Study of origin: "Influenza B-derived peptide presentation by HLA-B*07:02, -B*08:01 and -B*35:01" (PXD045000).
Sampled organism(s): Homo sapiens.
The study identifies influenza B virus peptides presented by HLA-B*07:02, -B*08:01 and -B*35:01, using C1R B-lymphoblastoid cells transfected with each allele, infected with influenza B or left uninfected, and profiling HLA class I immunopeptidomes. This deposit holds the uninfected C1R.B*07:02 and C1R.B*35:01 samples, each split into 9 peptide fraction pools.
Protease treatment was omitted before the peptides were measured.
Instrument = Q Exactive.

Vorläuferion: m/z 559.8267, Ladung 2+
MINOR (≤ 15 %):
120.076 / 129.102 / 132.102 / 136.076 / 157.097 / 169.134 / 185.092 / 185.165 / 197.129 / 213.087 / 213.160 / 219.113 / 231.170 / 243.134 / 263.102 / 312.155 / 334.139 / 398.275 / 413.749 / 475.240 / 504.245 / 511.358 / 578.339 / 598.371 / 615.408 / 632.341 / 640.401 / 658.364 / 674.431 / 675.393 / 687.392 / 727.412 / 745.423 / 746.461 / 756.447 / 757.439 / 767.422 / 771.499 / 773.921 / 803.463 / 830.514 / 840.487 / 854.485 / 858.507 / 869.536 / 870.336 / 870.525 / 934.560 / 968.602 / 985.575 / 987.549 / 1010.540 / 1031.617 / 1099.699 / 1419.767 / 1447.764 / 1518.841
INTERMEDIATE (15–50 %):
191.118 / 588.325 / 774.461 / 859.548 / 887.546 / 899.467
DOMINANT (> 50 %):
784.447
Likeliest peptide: SPYGVKIIEL (confidence 99%)
Elemental formula: C53H87N11O15
Calculated monoisotopic mass: 1117.6383 Da
Bonds covered: 8 of 9
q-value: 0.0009
Species: Homo sapiens
Precursor neutral mass: 1117.639 Da
Order not fixed by the main ion series: G4-V5
What each peak is: y_1 (132.102), imm Y (136.076), a_2 (157.097), b_2 (185.092), y_2-H2O (243.134), b_5 (504.245), y_5 (615.408), b_6 (632.341), b_7-H2O (727.412), b_7 (745.423), y_7 (771.499), a_8 (830.514), b_8 (858.507), y_8 (934.560), b_9 (987.549), y_9 (1031.617)
Further peaks fit a co-eluting peptide: QPRVPPVIVL/2 at m/z 559.36, with y_2 (231.170), b_5 (578.339), b_6 (675.393), b_7 (774.461), b_8 (887.546)